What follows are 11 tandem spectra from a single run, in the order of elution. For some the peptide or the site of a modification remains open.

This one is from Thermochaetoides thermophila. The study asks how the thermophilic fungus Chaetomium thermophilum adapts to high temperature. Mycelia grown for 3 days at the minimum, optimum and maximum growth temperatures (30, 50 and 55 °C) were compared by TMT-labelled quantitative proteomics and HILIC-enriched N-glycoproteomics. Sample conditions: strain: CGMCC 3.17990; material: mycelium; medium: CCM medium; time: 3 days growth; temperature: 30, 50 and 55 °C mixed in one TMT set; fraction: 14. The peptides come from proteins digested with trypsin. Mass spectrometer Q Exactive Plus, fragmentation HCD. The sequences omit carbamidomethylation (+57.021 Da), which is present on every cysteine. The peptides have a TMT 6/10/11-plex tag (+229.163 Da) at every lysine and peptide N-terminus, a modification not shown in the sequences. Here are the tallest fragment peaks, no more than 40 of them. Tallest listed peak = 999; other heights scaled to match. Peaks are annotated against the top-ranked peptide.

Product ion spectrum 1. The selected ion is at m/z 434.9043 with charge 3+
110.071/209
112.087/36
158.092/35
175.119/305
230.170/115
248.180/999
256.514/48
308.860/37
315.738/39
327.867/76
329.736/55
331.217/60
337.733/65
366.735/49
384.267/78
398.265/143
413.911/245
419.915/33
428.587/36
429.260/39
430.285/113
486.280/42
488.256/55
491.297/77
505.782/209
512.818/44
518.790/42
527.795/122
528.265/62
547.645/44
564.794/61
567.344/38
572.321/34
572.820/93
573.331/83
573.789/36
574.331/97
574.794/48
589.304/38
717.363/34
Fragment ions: none
Proposed peptide: unidentified
Observed mass: 1301.691 Da

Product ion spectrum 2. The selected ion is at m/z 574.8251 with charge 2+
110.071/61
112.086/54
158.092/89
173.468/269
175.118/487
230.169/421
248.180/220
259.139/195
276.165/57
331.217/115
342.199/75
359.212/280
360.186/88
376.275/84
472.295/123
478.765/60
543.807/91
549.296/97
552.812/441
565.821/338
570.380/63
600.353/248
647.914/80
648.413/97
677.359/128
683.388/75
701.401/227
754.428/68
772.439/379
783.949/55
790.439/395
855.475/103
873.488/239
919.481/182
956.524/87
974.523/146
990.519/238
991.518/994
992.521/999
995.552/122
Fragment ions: 175.118 = y1 +R, 331.217 = y2 +R, 549.296 = y4 +M(ox)A, 677.359 = y5 +Q, 790.439 = y6 +L, 359.212 = b1 +E, 472.295 = b2 +L, 600.353 = b3 +Q, 974.523 = b6 +M(ox)AR, 158.092 = y1-NH3, 683.388 = b4-CH4SO, 754.428 = b5-CH4SO, 956.524 = b6-H2O, 478.765 = b6-H2O^2+, 565.821 = p-H2O^2+, 112.086 = Imm-R-NH3, 230.169 = whole tag
Proposed peptide: ELQM(ox)ARR
Assignment confidence: 55%
Could also be: anything else, 45%
Observed mass: 1147.636 Da

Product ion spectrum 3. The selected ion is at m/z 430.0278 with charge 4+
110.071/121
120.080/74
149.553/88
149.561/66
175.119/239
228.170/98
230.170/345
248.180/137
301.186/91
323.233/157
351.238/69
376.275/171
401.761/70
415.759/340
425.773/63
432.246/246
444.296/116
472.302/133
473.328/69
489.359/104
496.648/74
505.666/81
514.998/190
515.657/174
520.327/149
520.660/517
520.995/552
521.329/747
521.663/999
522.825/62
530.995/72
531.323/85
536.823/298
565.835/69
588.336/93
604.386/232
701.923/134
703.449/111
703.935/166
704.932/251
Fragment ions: 376.275 = y1 +K, 489.359 = y2 +L, 323.233 = y3^2+ +R, 444.296 = y5^2+ +LE, 565.835 = y7^2+ +EN, 415.759 = b3^2+ +KEN, 472.302 = b4^2+ +L, 536.823 = b5^2+ +E, 425.773 = p-NH3^4+, 230.170 = whole tag
Proposed peptide: KENLERLK
Assignment confidence: 50%
Could also be: KNELELKR, 40%
Another sequence also explains some of the peaks.
Observed mass: 1716.082 Da

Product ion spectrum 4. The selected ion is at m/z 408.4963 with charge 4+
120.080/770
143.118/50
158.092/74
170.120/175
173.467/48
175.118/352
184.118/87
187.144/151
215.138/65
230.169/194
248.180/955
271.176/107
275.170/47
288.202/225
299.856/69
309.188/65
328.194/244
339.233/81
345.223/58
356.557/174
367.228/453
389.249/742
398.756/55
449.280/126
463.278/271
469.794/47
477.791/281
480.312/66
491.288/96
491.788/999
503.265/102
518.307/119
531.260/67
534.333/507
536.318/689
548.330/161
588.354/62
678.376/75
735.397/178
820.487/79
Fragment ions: 175.118 = y1 +R, 389.249 = y3 +LT, 536.318 = y4 +F, 491.788 = b4^2+, 328.194 = b4^3+, 548.330 = b5^2+ +L, 158.092 = y1-NH3, 518.307 = y4-H2O, 187.144 = internal LT-CO, 215.138 = internal LT, 120.080 = Imm-F, 230.169 = whole tag
Proposed peptide: EEHKLFLTR
Assignment confidence: 65%
Could also be: EEHKLFTLR, 5%; anything else, 30%
These differ by one swap of neighbours.
Observed mass: 1629.956 Da

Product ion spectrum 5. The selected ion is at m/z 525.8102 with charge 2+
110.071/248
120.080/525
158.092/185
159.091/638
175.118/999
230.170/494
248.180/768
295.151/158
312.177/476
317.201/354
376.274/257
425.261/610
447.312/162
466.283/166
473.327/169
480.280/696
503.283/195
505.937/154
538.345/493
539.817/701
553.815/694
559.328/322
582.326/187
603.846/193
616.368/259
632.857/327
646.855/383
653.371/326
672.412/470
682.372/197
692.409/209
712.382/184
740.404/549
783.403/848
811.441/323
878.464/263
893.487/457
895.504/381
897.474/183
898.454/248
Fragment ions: 175.118 = y1 +R, 692.409 = y6, 559.328 = b3 +ESL, 672.412 = b4 +L, 158.092 = y1-NH3, 120.080 = Imm-F, 230.170 = whole tag
Proposed peptide: ESLLFGR
Assignment confidence: 70%
Could also be: anything else, 30%
Observed mass: 1049.606 Da

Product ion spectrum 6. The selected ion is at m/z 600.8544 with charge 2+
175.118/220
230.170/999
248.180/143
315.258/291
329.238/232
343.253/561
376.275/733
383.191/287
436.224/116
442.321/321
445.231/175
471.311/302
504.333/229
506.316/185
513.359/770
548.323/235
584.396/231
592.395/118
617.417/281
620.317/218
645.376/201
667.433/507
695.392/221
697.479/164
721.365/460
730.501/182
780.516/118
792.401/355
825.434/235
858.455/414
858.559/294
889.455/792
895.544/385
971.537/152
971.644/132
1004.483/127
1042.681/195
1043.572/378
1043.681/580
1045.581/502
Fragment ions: none
Proposed peptide: none found
Observed mass: 1199.694 Da

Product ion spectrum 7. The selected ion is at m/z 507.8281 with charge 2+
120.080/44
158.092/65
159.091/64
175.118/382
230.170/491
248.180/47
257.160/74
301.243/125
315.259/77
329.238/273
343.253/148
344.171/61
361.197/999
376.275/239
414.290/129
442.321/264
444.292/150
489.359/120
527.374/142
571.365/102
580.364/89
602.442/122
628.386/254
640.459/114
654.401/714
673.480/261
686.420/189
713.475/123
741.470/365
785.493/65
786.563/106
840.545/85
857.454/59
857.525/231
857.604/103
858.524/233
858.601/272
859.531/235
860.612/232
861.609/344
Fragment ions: 175.118 = y1 +R, 686.420 = y6, 329.238 = b1 +V, 442.321 = b2 +L, 628.386 = b4 +DA, 741.470 = b5 +L, 840.545 = b6 +V, 158.092 = y1-NH3, 257.160 = y2-NH3, 301.243 = a1, 713.475 = a5, 230.170 = whole tag
Proposed peptide: VLDALVR
Assignment confidence: 65%
Could also be: anything else, 35%
Observed mass: 1013.642 Da

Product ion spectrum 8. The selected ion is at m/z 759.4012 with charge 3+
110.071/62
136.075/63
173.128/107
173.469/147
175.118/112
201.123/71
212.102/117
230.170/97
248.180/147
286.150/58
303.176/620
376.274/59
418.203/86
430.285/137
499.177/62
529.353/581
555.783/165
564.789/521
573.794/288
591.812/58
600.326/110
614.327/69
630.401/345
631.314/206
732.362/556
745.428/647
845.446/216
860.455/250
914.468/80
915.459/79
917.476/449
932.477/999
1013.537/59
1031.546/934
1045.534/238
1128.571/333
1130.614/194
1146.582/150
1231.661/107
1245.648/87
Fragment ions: none
Proposed peptide: none found
Observed mass: 2275.182 Da

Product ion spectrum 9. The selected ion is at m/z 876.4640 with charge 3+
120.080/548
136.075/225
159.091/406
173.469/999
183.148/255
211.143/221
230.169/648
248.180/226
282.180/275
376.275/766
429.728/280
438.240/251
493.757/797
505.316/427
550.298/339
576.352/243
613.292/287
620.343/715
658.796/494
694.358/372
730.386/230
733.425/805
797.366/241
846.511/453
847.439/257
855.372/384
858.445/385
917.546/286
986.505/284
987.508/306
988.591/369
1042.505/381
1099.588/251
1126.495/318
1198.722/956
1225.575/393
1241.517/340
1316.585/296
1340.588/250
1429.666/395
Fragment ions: none
Proposed peptide: unknown
Observed mass: 2626.370 Da

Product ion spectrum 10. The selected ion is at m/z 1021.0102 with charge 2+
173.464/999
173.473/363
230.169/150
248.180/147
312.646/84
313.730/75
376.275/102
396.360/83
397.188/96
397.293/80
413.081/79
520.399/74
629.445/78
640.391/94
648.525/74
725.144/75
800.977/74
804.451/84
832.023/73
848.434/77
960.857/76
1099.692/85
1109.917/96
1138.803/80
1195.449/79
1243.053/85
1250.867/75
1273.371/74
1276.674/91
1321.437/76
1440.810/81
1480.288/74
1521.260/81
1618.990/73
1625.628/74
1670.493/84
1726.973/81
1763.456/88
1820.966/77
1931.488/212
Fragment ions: none
Proposed peptide: no confident match
Observed mass: 2040.006 Da

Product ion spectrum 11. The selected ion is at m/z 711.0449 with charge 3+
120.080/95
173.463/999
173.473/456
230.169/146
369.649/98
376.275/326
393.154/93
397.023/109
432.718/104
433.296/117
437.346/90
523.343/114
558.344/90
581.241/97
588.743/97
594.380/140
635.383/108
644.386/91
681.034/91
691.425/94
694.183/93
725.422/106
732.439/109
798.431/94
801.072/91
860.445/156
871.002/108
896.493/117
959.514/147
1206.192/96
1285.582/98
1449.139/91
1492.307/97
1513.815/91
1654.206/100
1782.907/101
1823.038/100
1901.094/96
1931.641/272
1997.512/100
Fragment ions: none
Proposed peptide: no confident match
Observed mass: 2130.113 Da